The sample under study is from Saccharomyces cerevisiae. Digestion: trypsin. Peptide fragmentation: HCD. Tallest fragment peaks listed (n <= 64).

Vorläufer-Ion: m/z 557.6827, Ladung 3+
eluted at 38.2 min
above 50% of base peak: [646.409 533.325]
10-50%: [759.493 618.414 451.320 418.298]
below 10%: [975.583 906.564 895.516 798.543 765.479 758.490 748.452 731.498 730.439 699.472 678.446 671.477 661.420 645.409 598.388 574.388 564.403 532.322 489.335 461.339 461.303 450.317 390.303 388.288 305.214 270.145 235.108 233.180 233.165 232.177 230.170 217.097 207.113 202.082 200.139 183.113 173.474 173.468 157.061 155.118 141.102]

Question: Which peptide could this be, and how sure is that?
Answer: {"[+304.2054]-IDILFSNIK[+304.2054]": "very high"}

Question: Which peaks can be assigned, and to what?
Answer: y_1 +K[+304.2054] at 451.320, y_2 +I at 564.403, y_3 +N at 678.446, y_4 +S at 765.479, b_1 +[+304.2054]-I at 418.298, b_2 +D at 533.325, b_3 +I at 646.409, b_4 +L at 759.493, b_5 +F at 906.564, y_3-NH3 at 661.420, y_4-NH3 at 748.452, y_5-NH3 at 895.516, b_6-H2O at 975.583, a_1 at 390.303, a_3 at 618.414, a_4 at 731.498, internal SN at 202.082, internal FS-CO at 207.113, internal FS-H2O at 217.097, internal FS at 235.108, tag ion at 305.214

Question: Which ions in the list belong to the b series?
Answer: b1, b2, b3, b4 and b5.

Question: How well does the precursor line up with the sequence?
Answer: Error +2.1 ppm vs. calculated m/z 557.6815.

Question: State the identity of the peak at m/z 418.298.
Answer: m/z 418.298 is labelled b_1, which refers to the first residue (I), charge 1+.

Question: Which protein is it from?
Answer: FACT complex subunit SPT16 (SPT16, P32558), residues 717 to 725.